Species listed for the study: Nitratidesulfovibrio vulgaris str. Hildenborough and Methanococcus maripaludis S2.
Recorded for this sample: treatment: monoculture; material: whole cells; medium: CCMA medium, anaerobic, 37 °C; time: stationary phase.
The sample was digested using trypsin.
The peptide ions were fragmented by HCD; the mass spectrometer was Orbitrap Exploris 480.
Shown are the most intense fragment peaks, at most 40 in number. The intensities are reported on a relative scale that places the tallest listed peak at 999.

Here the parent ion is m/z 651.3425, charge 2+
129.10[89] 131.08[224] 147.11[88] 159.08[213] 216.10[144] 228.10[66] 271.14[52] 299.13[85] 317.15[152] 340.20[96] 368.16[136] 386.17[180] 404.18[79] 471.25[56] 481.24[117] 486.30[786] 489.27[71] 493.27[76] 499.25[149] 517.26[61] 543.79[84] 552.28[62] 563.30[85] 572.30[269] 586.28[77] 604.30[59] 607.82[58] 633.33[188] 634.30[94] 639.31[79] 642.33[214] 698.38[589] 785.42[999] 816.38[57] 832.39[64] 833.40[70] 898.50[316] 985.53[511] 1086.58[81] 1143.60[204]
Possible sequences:
  SAGTSISPDPNKK, probability 50%
  SAGTSLSPDPNKK, probability 50%
These differ only by I and L, which have the same mass.
Observed mass: 1300.670 Da
Marked peaks (top candidate): 785.42 is y7, 486.30 is y4, 698.38 is y6, 985.53 is y9, 898.50 is y8, 572.30 is y11^2+, 131.08 is a2, 642.33 is precursor-H2O^2+, 159.08 is b2, 1143.60 is y11, 386.17 is b5-H2O, 317.15 is b4, 499.25 is b6-H2O, 216.10 is b3, 340.20 is int. PNK, 129.10 is y1-H2O, 147.11 is y1, 299.13 is b4-H2O, 563.30 is y11-H2O^2+, 543.79 is y10^2+, 1086.58 is y10, 404.18 is b5, 586.28 is b7-H2O, 493.27 is y9^2+, 489.27 is a6, 552.28 is int. PDPNK, 517.26 is b6, 604.30 is b7, 607.82 is y12^2+, 816.38 is b9